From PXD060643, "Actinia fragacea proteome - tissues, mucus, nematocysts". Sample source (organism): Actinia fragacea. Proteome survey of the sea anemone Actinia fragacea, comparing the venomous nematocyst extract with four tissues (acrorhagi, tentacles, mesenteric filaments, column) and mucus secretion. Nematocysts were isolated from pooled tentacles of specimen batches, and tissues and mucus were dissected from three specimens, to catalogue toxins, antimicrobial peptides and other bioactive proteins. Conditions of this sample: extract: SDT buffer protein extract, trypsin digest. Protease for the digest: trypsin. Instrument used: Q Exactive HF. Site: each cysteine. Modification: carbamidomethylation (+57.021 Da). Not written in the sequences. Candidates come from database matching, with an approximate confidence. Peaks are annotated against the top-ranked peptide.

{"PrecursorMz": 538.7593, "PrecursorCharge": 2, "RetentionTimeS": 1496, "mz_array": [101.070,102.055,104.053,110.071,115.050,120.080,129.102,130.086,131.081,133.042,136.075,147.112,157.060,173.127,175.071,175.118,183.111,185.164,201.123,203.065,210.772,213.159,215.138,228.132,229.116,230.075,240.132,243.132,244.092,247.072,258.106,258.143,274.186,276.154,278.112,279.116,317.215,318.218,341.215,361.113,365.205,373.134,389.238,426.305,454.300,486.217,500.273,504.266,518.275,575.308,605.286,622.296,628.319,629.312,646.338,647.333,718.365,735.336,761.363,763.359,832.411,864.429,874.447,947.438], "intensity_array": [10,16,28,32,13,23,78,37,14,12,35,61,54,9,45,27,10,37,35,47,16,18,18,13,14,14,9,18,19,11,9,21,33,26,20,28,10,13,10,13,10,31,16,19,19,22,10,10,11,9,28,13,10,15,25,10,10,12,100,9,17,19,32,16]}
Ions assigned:
| m/z | ion |
|---|---|
| 101.070 | imm. Q |
| 102.055 | imm. E |
| 129.102 | y1-H2O |
| 130.086 | y1-NH3 |
| 147.112 | y1 |
| 175.071 | a2 |
| 203.065 | b2 |
| 258.143 | y2-H2O |
| 276.154 | y2 |
| 373.134 | internal DQE |
| 389.238 | y3 |
| 486.217 | internal IDQE |
| 500.273 | y4-H2O |
| 518.275 | y4 |
| 629.312 | y5-NH3 |
| 646.338 | y5 |
| 761.363 | y6 |
| 874.447 | y7 |
Peptide call: SDIDQELEK
Estimated probability: 0.99
Modified residues: none
Elemental formula: C44H73N11O20
Intensity explained: 42%
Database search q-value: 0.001
Protein: Tropomyosin-2-like (LOC116287308, A0A6P8H2K8)
Residues: 154-162
Peptide ends: one end was not made by the enzyme
Order not shown by the fragments: S1-D2